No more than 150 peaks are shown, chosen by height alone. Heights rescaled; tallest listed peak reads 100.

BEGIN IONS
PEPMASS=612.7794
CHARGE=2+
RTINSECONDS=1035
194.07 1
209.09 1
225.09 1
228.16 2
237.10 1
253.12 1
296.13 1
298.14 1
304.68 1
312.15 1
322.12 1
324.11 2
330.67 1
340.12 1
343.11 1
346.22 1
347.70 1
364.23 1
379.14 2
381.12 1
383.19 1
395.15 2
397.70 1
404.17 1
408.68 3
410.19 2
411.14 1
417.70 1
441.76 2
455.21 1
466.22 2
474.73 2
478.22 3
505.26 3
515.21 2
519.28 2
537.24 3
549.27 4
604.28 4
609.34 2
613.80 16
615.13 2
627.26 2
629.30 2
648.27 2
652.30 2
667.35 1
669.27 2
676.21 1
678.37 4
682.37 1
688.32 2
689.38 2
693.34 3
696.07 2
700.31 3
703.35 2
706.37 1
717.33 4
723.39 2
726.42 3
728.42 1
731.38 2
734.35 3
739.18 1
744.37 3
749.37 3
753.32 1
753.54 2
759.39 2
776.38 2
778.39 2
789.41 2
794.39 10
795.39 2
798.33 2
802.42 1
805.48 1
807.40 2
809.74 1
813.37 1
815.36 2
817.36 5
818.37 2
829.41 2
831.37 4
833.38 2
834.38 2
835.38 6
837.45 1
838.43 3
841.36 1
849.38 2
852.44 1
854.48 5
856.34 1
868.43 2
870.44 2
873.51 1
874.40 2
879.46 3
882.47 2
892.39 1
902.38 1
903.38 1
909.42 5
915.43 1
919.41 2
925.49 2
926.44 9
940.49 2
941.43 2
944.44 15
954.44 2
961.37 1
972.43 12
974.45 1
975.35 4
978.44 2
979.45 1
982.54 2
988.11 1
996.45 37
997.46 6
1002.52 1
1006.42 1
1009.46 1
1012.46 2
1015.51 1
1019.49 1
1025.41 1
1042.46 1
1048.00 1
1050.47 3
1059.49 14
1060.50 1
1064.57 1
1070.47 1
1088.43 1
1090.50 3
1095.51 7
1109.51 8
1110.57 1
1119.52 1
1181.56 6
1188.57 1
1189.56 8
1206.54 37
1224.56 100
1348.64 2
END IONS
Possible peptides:
  EVSDTRFHSF, 99%
Formula: C54H77N15O18
Calculated mass: 1223.5571 Da
Precursor neutral mass: 1223.544 Da
Residues the ladder does not order: none
Assignments:
253.12,y(2)
298.14,b(3)-H2O
397.70,y(6)(2+)
455.21,y(7)(2+)
478.22,b(8)-NH3(2+)
537.24,y(4)
604.28,p-NH3(2+)
688.32,b(6)
693.34,y(5)
776.38,y(6)-H2O
794.39,y(6)
795.39,y(6) M+1
807.40,a(7)
817.36,b(7)-H2O
818.37,b(7)-H2O M+1
835.38,b(7)
892.39,y(7)-NH3
909.42,y(7)
954.44,b(8)-H2O
972.43,b(8)
978.44,y(8)-H2O
979.45,y(8)-H2O M+1
996.45,y(8)
997.46,y(8) M+1
1042.46,b(9)-NH3
1059.49,b(9)
1060.50,b(9) M+1
1095.51,y(9)
1224.56,p

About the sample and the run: Sample from Homo sapiens. Sample conditions: material: pleural effusion cells; clinical group: epithelioid malignant pleural mesothelioma; extract: HLA class I peptides (W6/32 immunoprecipitation). Which protease was used? None; the peptides were measured undigested. Source instrument: Bruker Daltonics timsTOF series.